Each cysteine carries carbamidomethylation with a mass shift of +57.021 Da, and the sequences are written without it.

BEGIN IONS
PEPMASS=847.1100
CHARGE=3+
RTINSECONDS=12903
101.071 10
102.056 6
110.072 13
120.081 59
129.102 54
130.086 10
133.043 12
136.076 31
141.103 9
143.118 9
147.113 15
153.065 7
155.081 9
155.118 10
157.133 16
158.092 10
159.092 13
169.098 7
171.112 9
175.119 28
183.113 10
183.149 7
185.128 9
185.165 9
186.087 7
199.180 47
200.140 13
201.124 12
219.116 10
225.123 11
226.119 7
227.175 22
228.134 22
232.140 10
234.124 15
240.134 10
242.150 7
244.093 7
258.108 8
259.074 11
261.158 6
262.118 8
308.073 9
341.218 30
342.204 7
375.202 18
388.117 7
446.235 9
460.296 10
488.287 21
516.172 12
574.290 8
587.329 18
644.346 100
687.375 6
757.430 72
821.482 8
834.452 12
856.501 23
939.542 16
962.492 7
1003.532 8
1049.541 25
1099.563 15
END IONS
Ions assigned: 175.119 y1 | 232.140 y2 | 587.329 y6 | 644.346 y7 | 757.430 y8 | 856.501 y9 | 1003.532 y10 | 227.175 b2 | 341.218 b3 | 488.287 b4 | 158.092 y1-NH3 | 939.542 y10-CH4SO | 1099.563 y11-CH4SO | 199.180 a2 | 143.118 internal IG-CO | 171.112 internal IG | 186.087 internal AN | 200.140 internal IN-CO | 228.134 internal IN | 234.124 internal NF-CO | 261.158 internal FI | 262.118 internal NF | 308.073 internal CM(+15.99) | 375.202 internal INF | 120.081 F immonium | 133.043 C(cam) immonium
Proposed peptide: IINFIKFDTGNLCM(+15.99)VIGGANLGR [90%]
Modified residues: oxidation on M14; Elemental formula: C112H183N31O32S2; Calculated mass: 2538.3087 Da; Intensity explained: 58%; Source protein: Small ribosomal subunit protein eS4, Y isoform 1 (RPS4Y1, P22090); Measured neutral mass: 2538.308 Da

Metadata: Sample: Homo sapiens. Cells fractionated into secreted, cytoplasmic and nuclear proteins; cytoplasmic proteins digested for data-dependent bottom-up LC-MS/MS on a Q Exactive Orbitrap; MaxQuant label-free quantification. Conditions of this sample: strain: HUVEC (primary human umbilical vein endothelial cells); material: endothelial cells; extract: cytoplasmic protein fraction; treatment: untreated control; method: Q Exactive, data-dependent acquisition, label-free. Protease: trypsin. How were the ions fragmented? By HCD.